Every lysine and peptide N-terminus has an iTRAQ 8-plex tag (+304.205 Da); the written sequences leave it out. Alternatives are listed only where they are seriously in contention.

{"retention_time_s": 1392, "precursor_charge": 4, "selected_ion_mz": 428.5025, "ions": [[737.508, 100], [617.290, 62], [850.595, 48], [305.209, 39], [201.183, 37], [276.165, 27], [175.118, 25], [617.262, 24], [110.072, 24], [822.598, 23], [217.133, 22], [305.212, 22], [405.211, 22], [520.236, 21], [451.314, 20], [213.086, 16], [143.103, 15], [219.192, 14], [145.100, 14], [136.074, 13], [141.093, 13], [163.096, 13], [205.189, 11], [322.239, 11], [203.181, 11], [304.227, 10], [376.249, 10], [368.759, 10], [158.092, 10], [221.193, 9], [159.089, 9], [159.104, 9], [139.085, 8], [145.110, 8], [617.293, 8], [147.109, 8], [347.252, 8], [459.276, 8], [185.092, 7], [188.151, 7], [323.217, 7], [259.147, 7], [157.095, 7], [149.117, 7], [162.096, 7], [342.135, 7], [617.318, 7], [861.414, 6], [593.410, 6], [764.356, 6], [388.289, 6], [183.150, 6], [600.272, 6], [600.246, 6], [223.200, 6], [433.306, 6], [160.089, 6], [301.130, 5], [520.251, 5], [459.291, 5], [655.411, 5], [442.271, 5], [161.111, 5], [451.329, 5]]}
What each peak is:
* 175.118 = y1
* 276.165 = y2
* 405.211 = y3
* 520.236 = y4
* 617.290 = y5
* 764.356 = y6
* 861.414 = y7
* 737.508 = b1
* 850.595 = b2
* 158.092 = y1-NH3
* 600.272 = y5-NH3
* 822.598 = a2
* 305.212 = whole tag
Putative peptide: KLPFPDETR [very high]
Mods: only the fixed ones; Formula: C64[13C]14H127N19[15N]2O21; Precursor mass error: -6.8 ppm; Matched intensity: 41%; Backbone bonds with an ion: 8 of 8; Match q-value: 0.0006; Protein match: Glycosylphosphatidylinositol anchor attachment 1 (GPAA1, A0ABI7VT56); Residues: 247-255; Taxon: Felis catus; Order not shown by the fragments: none

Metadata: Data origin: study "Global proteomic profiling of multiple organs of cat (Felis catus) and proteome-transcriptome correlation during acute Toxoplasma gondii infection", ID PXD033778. The sample material stems from Felis catus. The protease here was trypsin. The data come from TripleTOF 5600.